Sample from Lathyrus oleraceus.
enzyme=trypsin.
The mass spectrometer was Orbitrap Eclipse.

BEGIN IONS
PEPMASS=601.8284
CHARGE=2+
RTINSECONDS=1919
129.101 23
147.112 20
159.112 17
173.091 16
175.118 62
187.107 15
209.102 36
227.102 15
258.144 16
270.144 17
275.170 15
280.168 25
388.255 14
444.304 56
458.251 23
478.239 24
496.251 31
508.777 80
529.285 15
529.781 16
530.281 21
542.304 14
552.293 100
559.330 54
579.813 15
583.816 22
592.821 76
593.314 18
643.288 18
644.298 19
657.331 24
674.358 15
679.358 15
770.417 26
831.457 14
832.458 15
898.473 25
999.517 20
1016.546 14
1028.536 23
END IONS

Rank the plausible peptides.
  VSTGALDDIRR 0.99

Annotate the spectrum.
ion	m/z
y(10) 2+	552.293
y(9) 2+	508.777
precursor-H2O 2+	592.821
y(1)	175.118
y(3)	444.304
y(4)	559.330
y(6)-NH3	770.417
y(8)-NH3	898.473
y(5)-NH3	657.331
y(8) 2+	458.251
b(10)	1028.536
y(9)-NH3	999.517
precursor-NH3 2+	593.314
a(2)	159.112
b(3)-H2O	270.144
y(5)	674.358
b(2)	187.107
y(4)-NH3	542.304
y(9)	1016.546
Looks chimeric with: AHSSIM[Oxidation]TPENTEVIQK/3 at m/z 600.97, with y(1) 147.112, b(2) 209.102, y(2) 275.170, y(3) 388.255, b(5) 496.251, b(6) 643.288, y(7) 831.457